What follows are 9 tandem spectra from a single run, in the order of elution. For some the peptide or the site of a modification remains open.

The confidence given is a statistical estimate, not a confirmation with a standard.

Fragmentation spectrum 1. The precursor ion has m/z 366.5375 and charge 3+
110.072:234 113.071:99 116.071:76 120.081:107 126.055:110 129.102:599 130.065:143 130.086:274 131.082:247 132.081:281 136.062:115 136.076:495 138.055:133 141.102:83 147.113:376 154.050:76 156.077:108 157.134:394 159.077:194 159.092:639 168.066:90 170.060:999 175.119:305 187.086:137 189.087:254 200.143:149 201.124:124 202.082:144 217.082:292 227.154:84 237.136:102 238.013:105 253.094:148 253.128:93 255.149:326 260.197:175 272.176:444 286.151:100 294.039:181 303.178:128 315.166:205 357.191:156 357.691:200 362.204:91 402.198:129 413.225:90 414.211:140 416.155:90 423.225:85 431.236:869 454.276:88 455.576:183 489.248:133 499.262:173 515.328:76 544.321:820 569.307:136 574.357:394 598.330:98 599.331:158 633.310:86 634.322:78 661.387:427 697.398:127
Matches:
1. ALSEVVHSQK (85%)
Theoretical neutral mass: 1096.5877 Da; Cleavages seen: 5 of 9
Ion assignments:
imm H 110.072
y1-H2O 129.102
y1-NH3 130.086
y1 147.113
a2 157.134
y3 362.204
y4 499.262
y5 598.330
y6 697.398

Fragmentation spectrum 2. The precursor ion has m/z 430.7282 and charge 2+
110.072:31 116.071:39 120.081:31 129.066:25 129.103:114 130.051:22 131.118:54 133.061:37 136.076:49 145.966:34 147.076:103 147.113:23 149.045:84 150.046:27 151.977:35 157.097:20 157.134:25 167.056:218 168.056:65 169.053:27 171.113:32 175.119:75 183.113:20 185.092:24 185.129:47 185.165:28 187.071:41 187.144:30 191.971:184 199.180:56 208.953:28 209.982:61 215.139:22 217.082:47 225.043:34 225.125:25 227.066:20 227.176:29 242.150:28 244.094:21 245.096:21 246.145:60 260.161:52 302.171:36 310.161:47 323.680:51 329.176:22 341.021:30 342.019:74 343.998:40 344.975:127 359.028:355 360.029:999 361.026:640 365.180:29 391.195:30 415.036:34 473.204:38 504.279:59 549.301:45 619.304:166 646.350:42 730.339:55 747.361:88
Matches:
1. IQDLSER (80%)
Ion assignments:
y1 175.119
b2-NH3 225.125
b2 242.150
y6-H2O²⁺ 365.180
y3 391.195
y4 504.279
y5 619.304
y6-NH3 730.339
y6 747.361

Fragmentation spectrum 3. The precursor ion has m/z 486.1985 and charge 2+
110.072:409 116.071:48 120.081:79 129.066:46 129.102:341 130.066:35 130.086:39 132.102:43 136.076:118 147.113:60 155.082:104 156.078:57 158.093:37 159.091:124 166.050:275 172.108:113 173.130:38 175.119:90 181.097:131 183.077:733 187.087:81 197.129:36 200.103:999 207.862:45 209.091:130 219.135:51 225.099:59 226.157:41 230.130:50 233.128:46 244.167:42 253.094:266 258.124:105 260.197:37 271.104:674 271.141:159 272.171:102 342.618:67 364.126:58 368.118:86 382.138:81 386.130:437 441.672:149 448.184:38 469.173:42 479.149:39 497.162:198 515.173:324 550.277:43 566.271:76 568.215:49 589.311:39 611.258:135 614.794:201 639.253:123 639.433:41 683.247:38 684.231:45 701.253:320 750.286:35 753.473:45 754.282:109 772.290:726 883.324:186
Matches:
1. AQAWEDHD (90%)
Theoretical neutral mass: 970.3781 Da; Cleavages seen: 5 of 7
Ion assignments:
imm H 110.072
imm W 159.091
a2 172.108
b2-NH3 183.077
b2 200.103
internal AW-CO 230.130
y2-H2O 253.094
internal AW 258.124
y2 271.104
b3 271.141
internal EDH-H2O 364.126
y3-H2O 368.118
internal EDH 382.138
y3 386.130
y7-H2O²⁺ 441.672
y4-H2O 497.162
y4 515.173
internal WEDH 568.215
y5-H2O 683.247
y5 701.253
y6-H2O 754.282
y6 772.290
y7-NH3 883.324

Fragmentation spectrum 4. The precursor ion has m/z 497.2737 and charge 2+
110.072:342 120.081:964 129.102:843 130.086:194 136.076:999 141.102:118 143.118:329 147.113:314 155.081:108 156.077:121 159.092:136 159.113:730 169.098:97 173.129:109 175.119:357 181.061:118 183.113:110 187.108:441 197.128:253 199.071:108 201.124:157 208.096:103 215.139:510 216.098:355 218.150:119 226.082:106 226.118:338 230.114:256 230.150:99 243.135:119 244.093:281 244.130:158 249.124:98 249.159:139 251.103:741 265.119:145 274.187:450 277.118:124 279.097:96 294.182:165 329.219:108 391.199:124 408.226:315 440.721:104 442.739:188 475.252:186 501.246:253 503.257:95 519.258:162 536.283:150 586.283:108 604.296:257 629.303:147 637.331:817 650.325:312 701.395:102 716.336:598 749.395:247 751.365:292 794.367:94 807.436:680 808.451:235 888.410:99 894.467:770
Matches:
1. VSGITQNFK (99%)
Theoretical neutral mass: 992.5291 Da; Cleavages seen: 8 of 8
Ion assignments:
imm F 120.081
y1-H2O 129.102
y1-NH3 130.086
y1 147.113
a2 159.113
b2-H2O 169.098
b2 187.108
b3-H2O 226.118
b3 244.130
y2 294.182
y3-NH3 391.199
y3 408.226
y4-NH3 519.258
y4 536.283
y5 637.331
y7 807.436
y8 894.467

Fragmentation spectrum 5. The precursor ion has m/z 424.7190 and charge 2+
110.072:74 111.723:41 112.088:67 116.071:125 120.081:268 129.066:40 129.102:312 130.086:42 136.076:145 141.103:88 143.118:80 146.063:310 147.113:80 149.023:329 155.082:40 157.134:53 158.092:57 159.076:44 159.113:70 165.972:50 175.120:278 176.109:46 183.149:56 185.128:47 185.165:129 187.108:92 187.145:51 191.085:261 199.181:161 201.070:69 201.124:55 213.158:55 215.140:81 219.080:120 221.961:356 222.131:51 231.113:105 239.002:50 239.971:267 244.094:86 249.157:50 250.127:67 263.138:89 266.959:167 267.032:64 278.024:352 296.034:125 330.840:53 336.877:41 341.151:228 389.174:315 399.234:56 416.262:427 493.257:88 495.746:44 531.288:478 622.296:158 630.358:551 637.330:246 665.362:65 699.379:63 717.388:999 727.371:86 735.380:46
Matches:
1. MSVDQLR (90%)
Theoretical neutral mass: 847.4222 Da; Cleavages seen: 5 of 6
Ion assignments:
imm R-NH3 112.088
y1-NH3 158.092
y1 175.120
a2 191.085
b2-H2O 201.070
b2 219.080
y3-NH3 399.234
y3 416.262
y4 531.288
y5 630.358
y6-H2O 699.379
y6 717.388

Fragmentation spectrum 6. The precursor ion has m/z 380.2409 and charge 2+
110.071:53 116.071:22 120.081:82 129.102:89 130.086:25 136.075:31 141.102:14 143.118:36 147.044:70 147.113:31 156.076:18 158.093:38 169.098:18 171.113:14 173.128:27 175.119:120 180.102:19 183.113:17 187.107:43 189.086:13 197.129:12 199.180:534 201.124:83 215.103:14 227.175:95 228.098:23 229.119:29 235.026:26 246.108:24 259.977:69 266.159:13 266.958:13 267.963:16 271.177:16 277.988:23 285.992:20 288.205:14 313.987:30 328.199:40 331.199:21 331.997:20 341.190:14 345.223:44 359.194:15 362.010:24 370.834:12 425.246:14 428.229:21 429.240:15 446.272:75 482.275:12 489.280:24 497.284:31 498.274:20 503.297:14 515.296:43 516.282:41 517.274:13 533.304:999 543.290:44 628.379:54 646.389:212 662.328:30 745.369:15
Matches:
1. LLSTGLR (98%)
Theoretical neutral mass: 758.4650 Da; Cleavages seen: 6 of 6
Ion assignments:
internal GL-CO 143.118
y1-NH3 158.093
internal GL 171.113
internal LS-CO 173.128
y1 175.119
internal LS-H2O 183.113
internal ST 189.086
a2 199.180
internal LS 201.124
b2 227.175
internal STG-H2O 228.098
internal STG 246.108
y2-NH3 271.177
y2 288.205
y3-NH3 328.199
y3 345.223
internal LSTG 359.194
y4 446.272
y5-H2O 515.296
y5-NH3 516.282
y5 533.304
y6-H2O 628.379
y6 646.389

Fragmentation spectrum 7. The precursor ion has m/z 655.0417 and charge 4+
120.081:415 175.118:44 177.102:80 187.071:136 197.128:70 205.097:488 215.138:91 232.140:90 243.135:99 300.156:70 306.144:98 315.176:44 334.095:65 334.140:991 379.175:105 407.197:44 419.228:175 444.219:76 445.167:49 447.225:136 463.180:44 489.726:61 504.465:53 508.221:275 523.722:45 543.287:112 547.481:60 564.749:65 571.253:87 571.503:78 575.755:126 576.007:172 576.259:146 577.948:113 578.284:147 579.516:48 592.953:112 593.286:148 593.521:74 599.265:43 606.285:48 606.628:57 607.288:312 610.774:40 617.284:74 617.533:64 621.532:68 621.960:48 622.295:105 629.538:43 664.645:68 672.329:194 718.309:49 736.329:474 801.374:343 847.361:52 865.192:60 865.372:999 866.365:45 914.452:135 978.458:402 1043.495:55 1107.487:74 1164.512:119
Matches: no reliable match

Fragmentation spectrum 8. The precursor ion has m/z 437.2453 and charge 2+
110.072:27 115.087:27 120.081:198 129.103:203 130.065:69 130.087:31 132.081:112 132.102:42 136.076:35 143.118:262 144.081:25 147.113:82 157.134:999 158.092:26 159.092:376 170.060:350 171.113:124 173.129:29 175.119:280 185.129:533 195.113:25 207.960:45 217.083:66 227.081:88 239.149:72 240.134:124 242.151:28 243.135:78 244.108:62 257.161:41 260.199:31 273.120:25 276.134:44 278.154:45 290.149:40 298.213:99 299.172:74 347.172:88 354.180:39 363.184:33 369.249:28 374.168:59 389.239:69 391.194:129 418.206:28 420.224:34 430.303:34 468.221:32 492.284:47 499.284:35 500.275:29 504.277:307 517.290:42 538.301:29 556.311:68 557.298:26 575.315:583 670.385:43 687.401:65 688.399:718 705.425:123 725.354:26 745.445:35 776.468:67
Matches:
1. GQLAITDR (98%)
Theoretical neutral mass: 872.4716 Da; Cleavages seen: 6 of 7
Ion assignments:
a2 158.092
y1 175.119
y2-NH3 273.120
y2 290.149
internal LAI 298.213
b3 299.172
y3-NH3 374.168
y3 391.194
y4 504.277
y5 575.315
y6-H2O 670.385
y6 688.399

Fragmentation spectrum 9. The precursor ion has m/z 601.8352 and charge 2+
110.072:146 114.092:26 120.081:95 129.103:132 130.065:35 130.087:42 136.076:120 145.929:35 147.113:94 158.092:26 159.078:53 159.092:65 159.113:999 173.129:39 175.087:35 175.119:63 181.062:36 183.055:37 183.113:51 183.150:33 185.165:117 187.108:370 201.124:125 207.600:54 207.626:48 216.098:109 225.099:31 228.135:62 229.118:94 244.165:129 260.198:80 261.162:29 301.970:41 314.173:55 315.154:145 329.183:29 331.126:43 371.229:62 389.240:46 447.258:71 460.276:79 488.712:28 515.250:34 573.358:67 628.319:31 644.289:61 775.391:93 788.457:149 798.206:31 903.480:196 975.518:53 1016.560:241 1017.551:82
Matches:
1. SVLDSQLAEIK (99%)
Theoretical neutral mass: 1201.6554 Da; Cleavages seen: 8 of 10
Ion assignments:
y1-H2O 129.103
y1-NH3 130.087
y1 147.113
a2 159.113
b2 187.108
internal LD-CO 201.124
internal SQ 216.098
internal LD 229.118
y2 260.198
internal LAE 314.173
internal SQL 329.183
internal DSQ 331.126
y3-H2O 371.229
y3 389.240
y4 460.276
y5 573.358
y7 788.457
y8 903.480
y9 1016.560

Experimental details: Proteolysis was carried out with trypsin. Fragmentation was carried out by HCD, with Q Exactive as the instrument.